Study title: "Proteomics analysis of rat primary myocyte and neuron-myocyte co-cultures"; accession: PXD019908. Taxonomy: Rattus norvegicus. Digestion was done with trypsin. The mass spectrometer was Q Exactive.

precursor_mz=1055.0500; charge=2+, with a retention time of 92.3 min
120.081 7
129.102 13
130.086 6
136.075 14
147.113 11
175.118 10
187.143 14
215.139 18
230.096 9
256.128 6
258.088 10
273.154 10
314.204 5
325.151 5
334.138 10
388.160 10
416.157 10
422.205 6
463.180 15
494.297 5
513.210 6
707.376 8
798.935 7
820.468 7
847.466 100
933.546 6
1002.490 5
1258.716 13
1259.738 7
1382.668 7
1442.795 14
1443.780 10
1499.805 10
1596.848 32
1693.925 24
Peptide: TGPC[Carbamidomethyl]PPGPSPEVIIYQQLR
Confidence: confident
PTMs: carbamidomethylation on C4 | Precursor error: +6.2 ppm | Explained intensity: 66% | Bonds covered: 10 of 18 | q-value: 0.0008
Peak assignments:
m/z 175.12: y1+
m/z 707.38: y5+
m/z 820.47: y6+
m/z 933.55: y7+
m/z 1258.72: y10+
m/z 1442.80: y12+
m/z 1499.81: y13+
m/z 1596.85: y14+
m/z 798.94: y14++
m/z 1693.93: y15+
m/z 847.47: y15++
m/z 256.13: b3+
m/z 416.16: b4+
m/z 513.21: b5+
m/z 388.16: a4+
m/z 230.10: internal PC[Carbamidomethyl]-CO
m/z 258.09: internal PC[Carbamidomethyl]
m/z 136.08: imm Y